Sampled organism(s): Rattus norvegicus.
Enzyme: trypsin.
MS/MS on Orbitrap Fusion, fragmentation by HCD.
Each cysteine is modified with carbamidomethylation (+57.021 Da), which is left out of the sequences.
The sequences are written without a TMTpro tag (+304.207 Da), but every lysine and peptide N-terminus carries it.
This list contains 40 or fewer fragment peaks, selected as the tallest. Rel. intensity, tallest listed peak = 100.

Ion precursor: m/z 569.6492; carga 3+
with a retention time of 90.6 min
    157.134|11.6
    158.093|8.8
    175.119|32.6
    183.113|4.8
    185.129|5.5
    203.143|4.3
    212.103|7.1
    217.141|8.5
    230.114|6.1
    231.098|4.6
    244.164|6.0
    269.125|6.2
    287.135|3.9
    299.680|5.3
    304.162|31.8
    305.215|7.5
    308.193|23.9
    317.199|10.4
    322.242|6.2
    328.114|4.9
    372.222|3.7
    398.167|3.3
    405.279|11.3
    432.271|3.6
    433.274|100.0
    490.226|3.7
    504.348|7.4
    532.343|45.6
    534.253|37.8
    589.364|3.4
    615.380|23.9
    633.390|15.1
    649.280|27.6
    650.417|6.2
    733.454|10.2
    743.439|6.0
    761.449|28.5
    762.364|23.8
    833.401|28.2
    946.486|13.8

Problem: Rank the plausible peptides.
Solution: QVTQLAIDTEER
Confidence: 0.99

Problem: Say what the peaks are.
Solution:
433.274,b1
532.343,b2
534.253,y4
175.119,y1
304.162,y2
761.449,b4
833.401,y7
649.280,y5
615.380,b3-H2O
762.364,y6
633.390,b3
946.486,y8
157.134,int(LA-CO)
405.279,a1
733.454,a4
158.093,y1-NH3
305.215,intact tag
504.348,a2
212.103,int(TQ-H2O)
230.114,int(TQ)
743.439,b4-H2O
185.129,int(LA)
231.098,int(TE)
287.135,y2-NH3

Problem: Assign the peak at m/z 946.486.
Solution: The annotation at m/z 946.486 is y8, which stands for the last 8 residues (LAIDTEER), charge 1+.

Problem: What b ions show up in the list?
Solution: b1, b2, b3 and b4.